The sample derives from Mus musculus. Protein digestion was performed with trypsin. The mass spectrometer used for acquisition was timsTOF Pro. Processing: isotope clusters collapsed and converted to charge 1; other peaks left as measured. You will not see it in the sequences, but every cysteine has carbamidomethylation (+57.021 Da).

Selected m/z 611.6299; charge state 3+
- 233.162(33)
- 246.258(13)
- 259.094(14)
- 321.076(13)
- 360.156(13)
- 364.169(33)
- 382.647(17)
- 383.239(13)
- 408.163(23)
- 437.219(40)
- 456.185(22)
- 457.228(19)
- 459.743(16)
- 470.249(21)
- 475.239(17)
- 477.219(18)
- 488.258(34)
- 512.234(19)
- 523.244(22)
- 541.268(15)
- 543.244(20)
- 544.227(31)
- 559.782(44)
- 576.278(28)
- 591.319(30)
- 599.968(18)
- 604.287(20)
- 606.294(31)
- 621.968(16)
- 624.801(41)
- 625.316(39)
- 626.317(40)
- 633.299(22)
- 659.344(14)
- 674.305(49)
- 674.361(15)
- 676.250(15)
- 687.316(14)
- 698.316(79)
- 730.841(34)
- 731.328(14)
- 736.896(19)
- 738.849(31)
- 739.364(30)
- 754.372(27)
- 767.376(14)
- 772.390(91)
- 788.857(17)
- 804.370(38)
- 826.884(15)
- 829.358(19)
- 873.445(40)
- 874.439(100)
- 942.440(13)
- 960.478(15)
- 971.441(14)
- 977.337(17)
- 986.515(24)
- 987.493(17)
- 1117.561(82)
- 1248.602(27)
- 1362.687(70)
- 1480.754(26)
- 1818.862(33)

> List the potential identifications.
* QDLDIMMLTFHHFGK | 0.99

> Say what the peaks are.
488.258 → y4+
625.316 → y5+
772.390 → y6+
873.445 → y7+
437.219 → y7++
986.515 → y8+
1117.561 → y9+
1248.602 → y10+
624.801 → y10++
738.849 → y12++
470.249 → y4-H2O+
698.316 → b6-H2O+
829.358 → b7-H2O+
942.440 → b8-H2O+
360.156 → int. DIM
457.228 → int. DLDI
477.219 → int. MMLT